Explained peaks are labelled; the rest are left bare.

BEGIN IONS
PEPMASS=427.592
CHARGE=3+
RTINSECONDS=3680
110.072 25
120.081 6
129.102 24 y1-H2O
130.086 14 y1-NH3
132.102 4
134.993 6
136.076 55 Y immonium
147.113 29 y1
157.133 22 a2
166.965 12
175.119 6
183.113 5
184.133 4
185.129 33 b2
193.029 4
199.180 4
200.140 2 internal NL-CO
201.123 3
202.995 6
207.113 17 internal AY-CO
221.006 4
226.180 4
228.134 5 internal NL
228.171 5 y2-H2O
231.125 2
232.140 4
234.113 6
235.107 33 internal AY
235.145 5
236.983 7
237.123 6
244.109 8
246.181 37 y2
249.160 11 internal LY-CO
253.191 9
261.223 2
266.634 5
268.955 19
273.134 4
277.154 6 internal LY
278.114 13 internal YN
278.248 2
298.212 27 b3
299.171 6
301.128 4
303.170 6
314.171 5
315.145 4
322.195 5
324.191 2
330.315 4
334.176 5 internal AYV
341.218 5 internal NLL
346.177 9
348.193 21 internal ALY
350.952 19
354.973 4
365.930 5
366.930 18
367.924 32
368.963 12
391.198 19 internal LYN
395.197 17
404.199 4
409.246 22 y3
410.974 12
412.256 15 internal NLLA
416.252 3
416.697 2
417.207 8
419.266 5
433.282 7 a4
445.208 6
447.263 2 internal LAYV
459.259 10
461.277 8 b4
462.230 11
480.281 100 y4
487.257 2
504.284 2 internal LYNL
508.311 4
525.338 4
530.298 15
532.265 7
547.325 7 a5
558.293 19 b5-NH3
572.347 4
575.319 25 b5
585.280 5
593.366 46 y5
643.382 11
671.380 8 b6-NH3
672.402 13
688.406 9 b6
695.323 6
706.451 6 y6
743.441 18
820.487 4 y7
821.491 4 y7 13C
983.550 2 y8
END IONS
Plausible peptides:
- LALYNLLAYVK - near certain
Matched intensity: 59%
Cleavages seen: 9 of 10
Protein: Interferon-induced protein with tetratricopeptide repeats 5 (IFIT5, Q13325)
Observed mass: 1279.754 Da

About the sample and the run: Organism: Homo sapiens. The sample was digested using trypsin. Fragmented using HCD.